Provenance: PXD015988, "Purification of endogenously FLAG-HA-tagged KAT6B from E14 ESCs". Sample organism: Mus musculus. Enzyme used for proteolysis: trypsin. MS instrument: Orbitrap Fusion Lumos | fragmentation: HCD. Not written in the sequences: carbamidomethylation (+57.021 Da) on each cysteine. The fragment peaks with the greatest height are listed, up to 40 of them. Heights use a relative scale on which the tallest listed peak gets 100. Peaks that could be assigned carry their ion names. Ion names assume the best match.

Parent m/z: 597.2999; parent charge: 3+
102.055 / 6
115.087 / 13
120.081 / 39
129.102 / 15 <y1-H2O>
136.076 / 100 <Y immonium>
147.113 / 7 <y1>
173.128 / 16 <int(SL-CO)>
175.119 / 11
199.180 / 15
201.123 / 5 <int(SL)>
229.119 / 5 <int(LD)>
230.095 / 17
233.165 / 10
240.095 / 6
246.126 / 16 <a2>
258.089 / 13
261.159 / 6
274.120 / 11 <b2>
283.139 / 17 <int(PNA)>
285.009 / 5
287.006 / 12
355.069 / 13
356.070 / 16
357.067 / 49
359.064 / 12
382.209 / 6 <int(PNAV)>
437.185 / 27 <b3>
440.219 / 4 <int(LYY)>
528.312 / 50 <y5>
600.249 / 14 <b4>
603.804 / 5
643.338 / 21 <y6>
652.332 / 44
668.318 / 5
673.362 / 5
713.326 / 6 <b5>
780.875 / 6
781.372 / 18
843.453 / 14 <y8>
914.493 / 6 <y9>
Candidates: {"CLYYLYASLDPNAVK": 0.99}
Molecular formula: C83H124N18O24S
Theoretical neutral mass: 1788.8757 Da
Intensity explained: 51%
Backbone bonds with an ion: 9 of 14
Neutral mass: 1788.878 Da
Order not fixed by the main ion series: C1-L2, S8-L9, P11-V14